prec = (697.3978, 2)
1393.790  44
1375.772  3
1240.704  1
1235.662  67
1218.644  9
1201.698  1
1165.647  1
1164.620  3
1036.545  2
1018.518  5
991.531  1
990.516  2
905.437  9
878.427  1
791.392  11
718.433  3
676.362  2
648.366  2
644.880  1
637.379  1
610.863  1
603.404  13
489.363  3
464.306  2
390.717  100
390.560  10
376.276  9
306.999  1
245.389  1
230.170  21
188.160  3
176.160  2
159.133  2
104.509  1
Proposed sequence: C[Propionamide]GSK[TMT6plex]DNIK[TMT6plex] [secure]
Mods: propionamide on C1, a TMT 6/10/11-plex tag on K4 and a TMT 6/10/11-plex tag on K8; Formula: C53[13C]8H106N14[15N]2O18S; Calculated mass: 1392.7801 Da; Explained intensity: 36%; Bond coverage: 4 of 7; Measured neutral mass: 1392.781 Da; Stretches of unproven order: C1-K4
Marked peaks:
230.170: intact tag
376.276: y1
489.363: y2
603.404: y3
648.366: a4
676.362: b4
718.433: y4
791.392: b5
905.437: b6
1018.518: b7
1393.790: precursor

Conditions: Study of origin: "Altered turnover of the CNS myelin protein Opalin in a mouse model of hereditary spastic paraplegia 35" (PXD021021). Sampled organism(s): Mus musculus. The sample: material: brain myelin; mixed conditions: wild type and FA2H knockout at 6, 13 and 17 months. Protein cleavage by trypsin. Mass spectrometer used: LTQ Orbitrap Velos. Peaks come from MaxQuant's processed lists, in which most multiply charged fragments are given as 1+.